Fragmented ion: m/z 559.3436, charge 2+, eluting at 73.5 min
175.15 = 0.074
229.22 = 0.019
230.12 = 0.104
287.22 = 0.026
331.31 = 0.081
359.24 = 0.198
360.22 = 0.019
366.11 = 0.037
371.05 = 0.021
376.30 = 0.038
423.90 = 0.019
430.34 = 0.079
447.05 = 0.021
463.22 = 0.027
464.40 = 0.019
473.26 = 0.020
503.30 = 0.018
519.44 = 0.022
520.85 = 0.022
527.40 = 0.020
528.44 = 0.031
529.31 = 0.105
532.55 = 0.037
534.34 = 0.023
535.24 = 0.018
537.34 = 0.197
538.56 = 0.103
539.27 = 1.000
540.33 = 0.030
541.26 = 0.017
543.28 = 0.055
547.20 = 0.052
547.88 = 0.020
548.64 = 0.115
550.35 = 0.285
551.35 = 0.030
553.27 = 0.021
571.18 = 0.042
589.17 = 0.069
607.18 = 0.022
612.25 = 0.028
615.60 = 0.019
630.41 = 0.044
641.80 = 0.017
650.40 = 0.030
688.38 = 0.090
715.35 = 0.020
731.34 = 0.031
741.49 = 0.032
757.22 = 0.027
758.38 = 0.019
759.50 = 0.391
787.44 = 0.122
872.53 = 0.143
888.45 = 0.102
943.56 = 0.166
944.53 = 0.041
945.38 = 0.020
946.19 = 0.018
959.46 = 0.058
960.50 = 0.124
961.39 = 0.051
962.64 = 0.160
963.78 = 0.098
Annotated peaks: 175.15 -> y1 +R; 359.24 -> y3 +LA; 688.38 -> y6 +VTE; 787.44 -> y7 +V; 331.31 -> b1 +(+229.16)-T; 430.34 -> b2 +V; 529.31 -> b3 +V; 630.41 -> b4 +T; 759.50 -> b5 +E; 872.53 -> b6 +L; 943.56 -> b7 +A; 741.49 -> b5-18; 550.35 -> parent-18^2; 360.22 -> y3 isotope; 944.53 -> b7 isotope
First choice: (+229.16)-TVVTELAR (confidence 99%)
Molecular formula: C46[13C]4H89N12[15N]O15 | Share of listed intensity explained: 37% | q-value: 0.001 | Source protein: Nucleolar 27S pre-rRNA processing Urb2/Npa2 C-terminal domain-containing protein (PAPYR_2978, A0ABQ8USQ2) | Position in protein: 578-585 | Taxon: Paratrimastix pyriformis | Order not shown by the fragments: none

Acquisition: The sample under study is from Paratrimastix pyriformis. Experimental condition: material: cells; tmt channels: differential centrifugation subcellular fractions (LOPIT). Enzyme: trypsin. The instrument was Orbitrap Fusion, and the fragmentation method was CID. Fragment masses are of low resolution, good to about 0.5 m/z.